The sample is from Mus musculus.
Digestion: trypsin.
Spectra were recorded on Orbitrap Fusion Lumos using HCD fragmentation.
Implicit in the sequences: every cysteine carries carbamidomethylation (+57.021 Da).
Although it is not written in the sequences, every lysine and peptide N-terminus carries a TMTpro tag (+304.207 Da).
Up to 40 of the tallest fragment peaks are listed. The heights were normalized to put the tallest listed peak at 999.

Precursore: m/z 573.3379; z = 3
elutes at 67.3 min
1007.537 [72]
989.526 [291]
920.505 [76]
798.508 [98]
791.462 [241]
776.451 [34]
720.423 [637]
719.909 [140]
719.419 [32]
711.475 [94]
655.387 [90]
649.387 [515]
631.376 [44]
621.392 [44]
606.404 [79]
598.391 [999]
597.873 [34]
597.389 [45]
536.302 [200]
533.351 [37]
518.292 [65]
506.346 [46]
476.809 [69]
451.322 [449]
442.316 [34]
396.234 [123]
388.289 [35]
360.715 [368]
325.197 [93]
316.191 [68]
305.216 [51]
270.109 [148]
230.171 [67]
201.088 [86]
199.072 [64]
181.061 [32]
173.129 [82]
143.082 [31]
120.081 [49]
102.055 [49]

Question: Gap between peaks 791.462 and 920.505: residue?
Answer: The gap equals 129.043 and corresponds to glutamate (E), which has a residue mass of 129.043.

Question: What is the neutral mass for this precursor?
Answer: Result 1716.992 Da; calc: (m/z − 1.00728) × 3.

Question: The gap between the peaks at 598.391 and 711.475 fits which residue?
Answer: The spacing comes out at 113.084. That corresponds to leucine or isoleucine (L/I), residue mass 113.084.

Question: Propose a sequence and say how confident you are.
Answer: SGSLAAESIFK (0.99)

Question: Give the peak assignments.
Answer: immonium E 102.055; immonium F 120.081; internal AA 143.082; internal AE 201.088; whole tag 305.216; y1 451.322; b3-H2O 518.292; b3 536.302; y2 598.391; a4 621.392; b4-H2O 631.376; b4 649.387; y3 711.475; b5 720.423; b6 791.462; y4 798.508; b7 920.505; b8-H2O 989.526; b8 1007.537

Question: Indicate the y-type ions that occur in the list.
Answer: y1, y2, y3 and y4.

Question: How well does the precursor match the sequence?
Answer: Theory gives m/z 573.3375; the error is then +0.7 ppm.